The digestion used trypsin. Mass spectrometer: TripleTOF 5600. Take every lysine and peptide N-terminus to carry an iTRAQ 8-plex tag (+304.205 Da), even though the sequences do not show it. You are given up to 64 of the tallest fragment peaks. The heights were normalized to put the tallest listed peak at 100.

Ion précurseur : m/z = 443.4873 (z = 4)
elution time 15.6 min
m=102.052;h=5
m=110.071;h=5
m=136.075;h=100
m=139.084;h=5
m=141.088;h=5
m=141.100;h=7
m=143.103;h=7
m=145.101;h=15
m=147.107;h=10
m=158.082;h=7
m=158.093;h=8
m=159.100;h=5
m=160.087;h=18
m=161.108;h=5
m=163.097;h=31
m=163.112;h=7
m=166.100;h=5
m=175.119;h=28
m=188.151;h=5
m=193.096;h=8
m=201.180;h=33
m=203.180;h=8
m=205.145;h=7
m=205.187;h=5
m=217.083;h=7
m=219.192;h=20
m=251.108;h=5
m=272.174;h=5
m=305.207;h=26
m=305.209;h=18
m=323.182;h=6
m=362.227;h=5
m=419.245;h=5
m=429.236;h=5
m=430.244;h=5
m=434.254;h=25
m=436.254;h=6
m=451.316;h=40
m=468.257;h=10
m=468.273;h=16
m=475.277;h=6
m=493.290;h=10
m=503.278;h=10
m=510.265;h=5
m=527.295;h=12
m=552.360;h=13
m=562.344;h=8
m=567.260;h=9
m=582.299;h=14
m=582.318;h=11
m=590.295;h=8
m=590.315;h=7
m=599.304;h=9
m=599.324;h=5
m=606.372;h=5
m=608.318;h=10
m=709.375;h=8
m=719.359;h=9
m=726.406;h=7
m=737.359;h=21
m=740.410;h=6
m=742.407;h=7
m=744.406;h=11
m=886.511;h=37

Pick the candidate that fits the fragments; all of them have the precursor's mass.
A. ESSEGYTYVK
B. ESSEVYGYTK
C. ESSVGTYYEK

Answer: B
Matched b and y ion counts: 5 for A, 7 for B and 4 for C.

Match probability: 99%
Identified fragments: 451.32 y1; 552.36 y2; 468.26 y5++; 582.32 y7++; 434.25 b1; 608.32 b3; 737.36 b4; 503.28 b2-H2O; 493.29 a2; 136.08 immonium Y; 305.21 intact tag